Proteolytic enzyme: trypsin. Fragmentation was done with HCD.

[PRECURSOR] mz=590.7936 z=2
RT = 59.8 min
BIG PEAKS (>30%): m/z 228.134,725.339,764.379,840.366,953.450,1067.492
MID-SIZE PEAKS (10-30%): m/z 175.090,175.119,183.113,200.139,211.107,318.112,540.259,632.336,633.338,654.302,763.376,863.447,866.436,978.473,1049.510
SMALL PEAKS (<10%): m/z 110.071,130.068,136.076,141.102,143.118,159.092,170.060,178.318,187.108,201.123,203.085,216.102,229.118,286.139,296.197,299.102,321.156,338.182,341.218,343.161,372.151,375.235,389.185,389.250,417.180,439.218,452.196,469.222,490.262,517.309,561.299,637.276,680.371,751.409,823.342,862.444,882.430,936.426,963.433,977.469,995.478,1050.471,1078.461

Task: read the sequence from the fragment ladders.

Precursor: m/z 590.7936; charge: 2+; neutral mass: 1179.573 Da.

y ladder, starting at 19.018 for water plus a proton, read from the C-terminus:
y1 175.119: +156.101 = R
y2 338.182: +163.063 = Y
y3 469.222: +131.040 = M
y4 540.259: +71.037 = A
y5 654.302: +114.043 = N
y6 725.339: +71.037 = A
y7 840.366: +115.027 = D
y8 953.450: +113.084 = L/I
y9 1067.492: +114.042 = N
Remainder from the last y ion to MH+: 113.09 = L/I

The b series goes from the N-terminus, and its starting value is a proton (1.007):
b2 228.134: +227.127 = tentatively A + R, or L/I + N, or Q + V, order unknown
b3 341.218: +113.084 = L/I

We match the spectrum to INIDANAMYR, calculated mass 1179.571 Da. Note that the steps do not separate L from I.

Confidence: confident
Ions assigned:
ion	m/z
immonium Y	136.076
y1	175.119
a2	200.139
int ID-CO	201.123
b2-NH3	211.107
b2	228.134
int ID	229.118
y2-NH3	321.156
y2	338.182
b3	341.218
int NID	343.161
int DANA	372.151
b4-NH3	439.218
y3-NH3	452.196
y3	469.222
y4	540.259
y5-NH3	637.276
y5	654.302
y6	725.339
y7-NH3	823.342
y7	840.366
y8-NH3	936.426
y8	953.450
y9-NH3	1050.471
y9	1067.492
Likely interfering peptide: MADVMAADLSR (2+, m/z 590.28): b2 203.085, b3 318.112, y3 375.235, b4 417.180, y4 490.262, y5 561.299, y6 632.336, y7 763.376, y8 862.444, y9 977.469